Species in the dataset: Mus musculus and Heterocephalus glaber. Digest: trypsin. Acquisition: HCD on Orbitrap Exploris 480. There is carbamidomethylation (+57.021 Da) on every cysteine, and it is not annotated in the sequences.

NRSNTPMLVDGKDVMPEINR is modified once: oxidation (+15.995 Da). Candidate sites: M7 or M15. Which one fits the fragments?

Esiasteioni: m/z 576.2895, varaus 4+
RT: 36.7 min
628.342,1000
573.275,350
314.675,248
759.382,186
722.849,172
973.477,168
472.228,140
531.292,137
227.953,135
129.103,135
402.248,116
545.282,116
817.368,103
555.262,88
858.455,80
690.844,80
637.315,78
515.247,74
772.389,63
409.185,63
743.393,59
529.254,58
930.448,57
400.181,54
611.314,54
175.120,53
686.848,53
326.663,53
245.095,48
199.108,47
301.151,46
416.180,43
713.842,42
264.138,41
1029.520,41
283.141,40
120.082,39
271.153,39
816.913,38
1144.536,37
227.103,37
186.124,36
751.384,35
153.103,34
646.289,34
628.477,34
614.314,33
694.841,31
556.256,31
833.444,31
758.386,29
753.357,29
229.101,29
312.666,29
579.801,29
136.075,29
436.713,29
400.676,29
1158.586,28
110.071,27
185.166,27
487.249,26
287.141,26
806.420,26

Evidence: b13++ at 722.849, y6 at 759.382 and y8 at 973.477. Fits M7. Does not fit M15. M7 is the modified position, so the peptide reads NRSNTPM(+15.99)LVDGKDVMPEINR.

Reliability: 99%
Peak identities: [(175.120, "y1"), (186.124, "internal GK"), (199.108, "internal TP"), (227.103, "internal PE"), (229.101, "internal MP"), (245.095, "internal PM(+15.99)"), (271.153, "b2"), (287.141, "b5++"), (301.151, "internal DGK"), (314.675, "y5++"), (326.663, "b6-H2O++"), (400.181, "b7-H2O++"), (400.676, "b7-NH3++"), (402.248, "y3"), (409.185, "b7++"), (416.180, "internal DGKD"), (472.228, "b4"), (487.249, "y8++"), (531.292, "y4"), (545.282, "a5"), (555.262, "b5-H2O"), (556.256, "b5-NH3"), (573.275, "b5"), (579.801, "y10++"), (611.314, "y5-NH3"), (628.342, "y5"), (637.315, "y11++"), (686.848, "y12++"), (713.842, "b13-H2O++"), (722.849, "b13++"), (743.393, "y13++"), (759.382, "y6"), (772.389, "b14++"), (816.913, "y14++"), (817.368, "b7"), (858.455, "y7"), (930.448, "b8"), (973.477, "y8"), (1029.520, "b9"), (1144.536, "b10"), (1158.586, "y10")]